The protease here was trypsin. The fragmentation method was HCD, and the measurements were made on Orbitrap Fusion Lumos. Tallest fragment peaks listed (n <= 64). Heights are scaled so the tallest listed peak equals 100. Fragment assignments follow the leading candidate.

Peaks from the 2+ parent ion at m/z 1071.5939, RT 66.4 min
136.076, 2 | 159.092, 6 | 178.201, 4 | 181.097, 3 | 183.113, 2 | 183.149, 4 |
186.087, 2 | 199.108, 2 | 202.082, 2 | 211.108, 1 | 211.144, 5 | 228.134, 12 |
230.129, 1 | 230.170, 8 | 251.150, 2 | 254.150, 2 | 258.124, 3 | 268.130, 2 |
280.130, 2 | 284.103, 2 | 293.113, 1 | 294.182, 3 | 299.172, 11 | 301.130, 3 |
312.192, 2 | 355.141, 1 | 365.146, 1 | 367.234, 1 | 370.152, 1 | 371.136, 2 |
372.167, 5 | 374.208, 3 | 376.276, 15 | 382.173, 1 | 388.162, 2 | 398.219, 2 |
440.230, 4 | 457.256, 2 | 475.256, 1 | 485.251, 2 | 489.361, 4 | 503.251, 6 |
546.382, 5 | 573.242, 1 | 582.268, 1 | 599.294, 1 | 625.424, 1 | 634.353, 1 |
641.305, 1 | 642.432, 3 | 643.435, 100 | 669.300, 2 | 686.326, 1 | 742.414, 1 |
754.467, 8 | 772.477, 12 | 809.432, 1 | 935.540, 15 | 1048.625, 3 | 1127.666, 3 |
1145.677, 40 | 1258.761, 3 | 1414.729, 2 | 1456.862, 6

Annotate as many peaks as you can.
376.276  y1 +K[TMT6plex]
489.361  y2 +L
546.382  y3 +G
643.435  y4 +P
772.477  y5 +E
935.540  y6 +Y
1048.625  y7 +I
1145.677  y8 +P
1258.761  y9 +L
1456.862  y11 +PT
228.134  b2 +IN
299.172  b3 +A
485.251  b4 +W
599.294  b5 +N
686.326  b6 +S
625.424  y4-18
754.467  y5-18
1127.666  y8-18
211.108  b2-17
582.268  b5-17
669.300  b6-17
457.256  a4
181.097  internal-PT-18
183.149  internal-LP-28
186.087  internal-NA
199.108  internal-PT
202.082  internal-NS
211.144  internal-LP
230.129  internal-AW-28
258.124  internal-AW
293.113  internal-YE
294.182  internal-PTL-18
301.130  internal-WN
312.192  internal-PTL
370.152  internal-WNS-18
372.167  internal-NAW
374.208  internal-PIY
388.162  internal-WNS
503.251  internal-PIYE
136.076  imm. Y
159.092  imm. W
230.170  tag ion

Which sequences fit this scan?
INAWNSPTLPIYEPGLK[TMT6plex]
How sure: 99%

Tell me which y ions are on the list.
y1, y2, y3, y4, y5, y6, y7, y8, y9 and y11.

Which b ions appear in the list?
b2, b3, b4, b5 and b6.